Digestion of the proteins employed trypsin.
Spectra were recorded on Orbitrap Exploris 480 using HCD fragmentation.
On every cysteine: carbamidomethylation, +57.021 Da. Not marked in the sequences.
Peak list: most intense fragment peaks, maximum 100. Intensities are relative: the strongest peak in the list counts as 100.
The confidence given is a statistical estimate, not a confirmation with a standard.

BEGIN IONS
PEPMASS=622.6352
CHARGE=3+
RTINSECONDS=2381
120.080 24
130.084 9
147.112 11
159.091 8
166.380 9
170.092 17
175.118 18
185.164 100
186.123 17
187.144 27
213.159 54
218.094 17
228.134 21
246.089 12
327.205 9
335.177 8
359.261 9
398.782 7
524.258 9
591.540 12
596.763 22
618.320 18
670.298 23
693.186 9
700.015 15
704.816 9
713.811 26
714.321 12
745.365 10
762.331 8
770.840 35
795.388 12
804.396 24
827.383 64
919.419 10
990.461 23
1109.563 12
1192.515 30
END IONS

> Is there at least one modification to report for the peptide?
Yes, it bears deamidation on N8.

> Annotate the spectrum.
imm F 120.080, imm W 159.091, y1 175.118, a2 185.164, int. GK 186.123, b2 213.159, int. LN 228.134, y10^2 596.763, y5 618.320, y11^2 670.298, y12-H2O^2 704.816, y12^2 713.811, y13-NH3^2 762.331, y13^2 770.840, y6 804.396, y14^2 827.383, y8 990.461, y10 1192.515

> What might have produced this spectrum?
IVLNSFSN[Deamidated]GEWGKEER (prob. 85%)